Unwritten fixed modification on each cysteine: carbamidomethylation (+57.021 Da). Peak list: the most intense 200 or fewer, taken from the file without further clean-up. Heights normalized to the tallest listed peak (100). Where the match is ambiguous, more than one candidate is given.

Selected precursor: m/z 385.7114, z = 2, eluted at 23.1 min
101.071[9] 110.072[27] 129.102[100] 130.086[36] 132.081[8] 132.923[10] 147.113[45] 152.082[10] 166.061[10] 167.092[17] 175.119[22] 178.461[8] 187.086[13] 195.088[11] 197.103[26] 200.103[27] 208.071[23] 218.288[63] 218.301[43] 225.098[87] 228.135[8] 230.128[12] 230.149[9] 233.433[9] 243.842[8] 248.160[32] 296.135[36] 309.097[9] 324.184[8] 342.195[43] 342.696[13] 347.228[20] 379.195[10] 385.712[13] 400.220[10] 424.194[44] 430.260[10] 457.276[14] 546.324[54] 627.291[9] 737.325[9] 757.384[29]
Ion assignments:
mz,ion
147.113,y1
248.160,y2
347.228,y3
546.324,y5
342.195,y6²⁺
225.098,b2
296.135,b3
424.194,b4
129.102,y1-H2O
130.086,y1-NH3
230.149,y2-H2O
457.276,y4-H2O
197.103,a2
385.712,parent²⁺
200.103,internal AQ
228.135,internal QV
400.220,internal AQVT
101.071,Q immonium
110.072,H immonium
342.696,y6²⁺ isotope
Sequence: SHAQVTK - 99%
PTMs: none
Molecular formula: C32H55N11O11
Monoisotopic mass: 769.4083 Da
Bond coverage: 6 of 6
From protein: Acetyl-CoA carboxylase 1 (Acaca, Q5SWU9)
Position in protein: 1029-1035
Residues the ladder does not order: none

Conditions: The sample was taken from Mus musculus. Experimental condition: strain: Neuro2A; material: cells; genotype: BioID-EML1 T243A mutant; treatment: biotin; dose: 0.05 mM; extract: streptavidin pull-down of biotinylated proteins. Enzyme: trypsin. Fragmentation: HCD; instrument: Q Exactive.